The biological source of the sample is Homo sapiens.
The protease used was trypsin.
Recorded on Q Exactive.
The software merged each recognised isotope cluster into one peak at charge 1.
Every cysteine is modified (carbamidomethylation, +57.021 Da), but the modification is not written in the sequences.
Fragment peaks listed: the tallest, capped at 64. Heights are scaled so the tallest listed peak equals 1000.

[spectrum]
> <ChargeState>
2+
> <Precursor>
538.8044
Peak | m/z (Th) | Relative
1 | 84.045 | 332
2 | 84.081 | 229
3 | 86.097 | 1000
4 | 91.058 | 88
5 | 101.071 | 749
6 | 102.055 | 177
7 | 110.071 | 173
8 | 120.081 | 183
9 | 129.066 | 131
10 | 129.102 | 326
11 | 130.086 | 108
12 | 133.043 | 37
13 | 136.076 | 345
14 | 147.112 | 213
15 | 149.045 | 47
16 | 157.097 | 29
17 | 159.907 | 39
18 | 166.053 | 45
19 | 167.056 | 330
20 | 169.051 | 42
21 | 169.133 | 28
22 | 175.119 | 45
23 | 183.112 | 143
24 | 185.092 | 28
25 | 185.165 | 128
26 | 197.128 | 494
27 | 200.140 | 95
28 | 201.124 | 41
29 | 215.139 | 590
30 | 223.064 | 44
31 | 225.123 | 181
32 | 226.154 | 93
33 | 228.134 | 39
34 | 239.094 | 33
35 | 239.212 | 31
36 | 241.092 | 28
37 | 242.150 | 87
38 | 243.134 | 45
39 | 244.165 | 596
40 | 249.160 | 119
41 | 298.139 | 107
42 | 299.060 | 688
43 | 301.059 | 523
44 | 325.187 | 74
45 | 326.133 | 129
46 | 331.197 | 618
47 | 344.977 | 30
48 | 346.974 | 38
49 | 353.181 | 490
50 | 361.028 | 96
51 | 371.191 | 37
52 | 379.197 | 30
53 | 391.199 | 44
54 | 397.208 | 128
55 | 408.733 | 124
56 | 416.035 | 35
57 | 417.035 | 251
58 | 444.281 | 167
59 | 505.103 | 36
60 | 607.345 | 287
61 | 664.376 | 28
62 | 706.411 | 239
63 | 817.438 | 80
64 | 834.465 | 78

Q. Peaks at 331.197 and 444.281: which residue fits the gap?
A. Between the peaks lies a gap of 113.084, matching leucine or isoleucine (L/I), for which the residue mass is 113.084.

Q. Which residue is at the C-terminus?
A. Lysine, K.

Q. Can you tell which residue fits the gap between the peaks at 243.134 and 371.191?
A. For a gap of 128.057, the match is glutamine (Q), with residue mass 128.059.

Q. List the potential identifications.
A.
* ELQVYISPK (99%)

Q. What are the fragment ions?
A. {"84.045": "imm E-H2O", "84.081": "imm K-NH3", "86.097": "imm L/I", "101.071": "imm Q", "102.055": "a1", "129.102": "y1-H2O", "130.086": "y1-NH3", "136.076": "imm Y", "147.112": "y1", "157.097": "SP-CO internal", "183.112": "IS-H2O internal", "185.092": "SP internal", "200.140": "QV-CO internal", "201.124": "IS internal", "215.139": "a2", "225.123": "b2-H2O", "226.154": "y2-H2O", "228.134": "QV internal", "242.150": "LQ internal", "243.134": "b2", "244.165": "y2", "331.197": "y3", "353.181": "b3-H2O", "371.191": "b3", "391.199": "QVY internal", "408.733": "y7-H2O++", "444.281": "y4", "607.345": "y5", "706.411": "y6", "817.438": "y7-NH3", "834.465": "y7"}

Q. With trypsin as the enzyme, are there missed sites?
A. None.